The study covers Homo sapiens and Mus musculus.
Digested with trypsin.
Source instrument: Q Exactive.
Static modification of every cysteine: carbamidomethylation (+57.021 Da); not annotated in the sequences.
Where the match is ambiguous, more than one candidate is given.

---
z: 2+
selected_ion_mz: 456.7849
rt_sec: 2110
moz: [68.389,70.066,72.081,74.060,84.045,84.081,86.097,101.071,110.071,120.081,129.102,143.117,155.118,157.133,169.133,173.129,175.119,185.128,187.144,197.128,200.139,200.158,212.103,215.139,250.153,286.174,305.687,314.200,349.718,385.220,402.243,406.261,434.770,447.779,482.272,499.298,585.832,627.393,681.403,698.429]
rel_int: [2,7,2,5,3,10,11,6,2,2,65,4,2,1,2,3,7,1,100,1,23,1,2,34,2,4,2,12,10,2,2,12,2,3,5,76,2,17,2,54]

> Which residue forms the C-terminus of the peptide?
Residue: arginine (R).

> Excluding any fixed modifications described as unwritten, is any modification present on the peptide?
Modifications to report: none.

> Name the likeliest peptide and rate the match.
TLAKPNIR
Estimated confidence: 0.99

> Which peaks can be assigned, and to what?
  70.066 imm. P
  74.060 a1
  84.081 imm. K-NH3
  86.097 imm. L/I
  157.133 int. LA-CO
  175.119 y1
  185.128 int. LA
  187.144 a2
  197.128 b2-H2O
  200.139 int. AK
  212.103 int. PN
  215.139 b2
  250.153 y4^2+
  286.174 b3
  305.687 y5-NH3^2+
  314.200 y5^2+
  349.718 y6^2+
  385.220 y3-NH3
  402.243 y3
  406.261 y7^2+
  447.779 p-H2O^2+
  482.272 y4-NH3
  499.298 y4
  627.393 y5
  681.403 y6-NH3
  698.429 y6

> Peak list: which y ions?
y1, y3, y4, y5, y6 and y7.

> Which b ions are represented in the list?
b2 and b3.

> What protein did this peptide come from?
Trifunctional enzyme subunit beta, mitochondrial (HADHB, P55084, Homo sapiens), residues 45 to 52.